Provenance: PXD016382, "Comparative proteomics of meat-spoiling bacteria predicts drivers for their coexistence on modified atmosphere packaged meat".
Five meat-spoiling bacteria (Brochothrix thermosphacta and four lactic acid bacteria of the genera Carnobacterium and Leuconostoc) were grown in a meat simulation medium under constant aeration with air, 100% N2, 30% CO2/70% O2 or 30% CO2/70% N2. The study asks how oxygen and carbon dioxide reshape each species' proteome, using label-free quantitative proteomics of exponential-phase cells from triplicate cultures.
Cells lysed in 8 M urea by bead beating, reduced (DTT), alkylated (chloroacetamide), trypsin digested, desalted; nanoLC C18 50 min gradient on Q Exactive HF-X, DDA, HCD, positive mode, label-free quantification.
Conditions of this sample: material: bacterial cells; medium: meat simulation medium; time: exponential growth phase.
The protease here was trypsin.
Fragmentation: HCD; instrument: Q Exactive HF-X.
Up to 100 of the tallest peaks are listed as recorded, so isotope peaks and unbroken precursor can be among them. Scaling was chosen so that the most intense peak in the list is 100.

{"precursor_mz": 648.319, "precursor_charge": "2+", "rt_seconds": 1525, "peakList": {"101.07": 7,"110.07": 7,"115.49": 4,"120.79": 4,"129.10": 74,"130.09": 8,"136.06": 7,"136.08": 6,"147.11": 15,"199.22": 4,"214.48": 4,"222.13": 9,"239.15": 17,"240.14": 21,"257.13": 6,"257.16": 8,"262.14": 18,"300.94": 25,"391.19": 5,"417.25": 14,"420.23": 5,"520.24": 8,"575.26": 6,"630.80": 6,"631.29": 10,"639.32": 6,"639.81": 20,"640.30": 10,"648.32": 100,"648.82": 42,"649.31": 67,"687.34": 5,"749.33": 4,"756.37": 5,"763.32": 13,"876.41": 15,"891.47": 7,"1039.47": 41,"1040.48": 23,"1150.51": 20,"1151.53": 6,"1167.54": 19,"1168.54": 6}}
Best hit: KQYLNEEEDK (99%)
Modifications: none; Molecular formula: C55H86N14O22; Explained intensity: 71%; Cleavages seen: 7 of 9; Protein: Uncharacterized protein (C122C_1972, A0A9Q3SX58); Protein positions: 59-68; Species: Leuconostoc gasicomitatum; Precursor neutral mass: 1294.623 Da; Stretches of unproven order: N5-E7
Annotated peaks:
101.07: immonium Q
129.10: y_1-H2O
130.09: y_1-NH3
136.08: immonium Y
147.11: y_1
239.15: b_2-H2O
240.14: b_2-NH3
257.16: b_2
262.14: y_2
391.19: y_3
420.23: b_3
520.24: y_8++
575.26: b_9++
639.32: precursor-H2O++
639.81: precursor-NH3++
648.32: precursor++
648.82: precursor++ M+1
763.32: y_6
876.41: y_7
1039.47: y_8
1040.48: y_8 M+1
1150.51: y_9-NH3
1167.54: y_9
1168.54: y_9 M+1